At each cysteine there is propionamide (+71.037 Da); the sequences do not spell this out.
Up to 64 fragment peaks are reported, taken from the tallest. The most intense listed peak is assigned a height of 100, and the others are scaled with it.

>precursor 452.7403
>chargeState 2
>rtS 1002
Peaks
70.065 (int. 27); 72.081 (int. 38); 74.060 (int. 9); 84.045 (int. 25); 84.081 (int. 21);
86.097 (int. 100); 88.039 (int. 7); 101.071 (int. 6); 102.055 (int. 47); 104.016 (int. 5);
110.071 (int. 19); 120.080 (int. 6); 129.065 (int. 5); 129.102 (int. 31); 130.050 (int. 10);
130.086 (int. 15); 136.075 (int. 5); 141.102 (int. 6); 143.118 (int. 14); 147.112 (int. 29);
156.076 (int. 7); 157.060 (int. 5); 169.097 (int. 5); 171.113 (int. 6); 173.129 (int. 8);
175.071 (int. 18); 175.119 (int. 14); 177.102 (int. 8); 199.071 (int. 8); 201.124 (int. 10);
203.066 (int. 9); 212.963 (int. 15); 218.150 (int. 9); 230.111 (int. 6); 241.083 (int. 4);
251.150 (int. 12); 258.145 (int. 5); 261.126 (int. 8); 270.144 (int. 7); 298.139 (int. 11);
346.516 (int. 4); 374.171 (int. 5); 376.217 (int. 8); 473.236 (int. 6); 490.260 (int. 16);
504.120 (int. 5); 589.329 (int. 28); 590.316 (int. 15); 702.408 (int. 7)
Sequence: DSIVNTQK
Estimated confidence: confident
PTMs: none | Calculated mass: 903.4662 Da | Matched intensity: 60% | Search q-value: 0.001 | Species: Bos taurus | Observed mass: 903.466 Da
Annotated peaks:
| m/z | ion |
|---|---|
| 147.11 | y1 |
| 376.22 | y3 |
| 490.26 | y4 |
| 589.33 | y5 |
| 702.41 | y6 |
| 203.07 | b2 |
| 129.10 | y1-H2O |
| 130.09 | y1-NH3 |
| 258.15 | y2-NH3 |
| 473.24 | y4-NH3 |
| 298.14 | b3-H2O |
| 88.04 | a1 |
| 175.07 | a2 |
| 173.13 | int. SI-CO |
| 201.12 | int. SI |
| 230.11 | int. TQ |
| 72.08 | imm(V) |
| 74.06 | imm(T) |
| 84.05 | imm(Q-NH3) |
| 84.08 | imm(K-NH3) |
| 86.10 | imm(L/I) |
| 101.07 | imm(Q) |

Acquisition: The sample was obtained from Bos taurus. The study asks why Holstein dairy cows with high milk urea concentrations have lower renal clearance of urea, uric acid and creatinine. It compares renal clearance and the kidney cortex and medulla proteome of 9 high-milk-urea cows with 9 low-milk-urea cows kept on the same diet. Sample conditions: strain: German Holstein; material: kidney cortex and medulla; medium: total mixed ration, 15% crude protein. The digest was prepared with trypsin. Instrument = Q Exactive HF.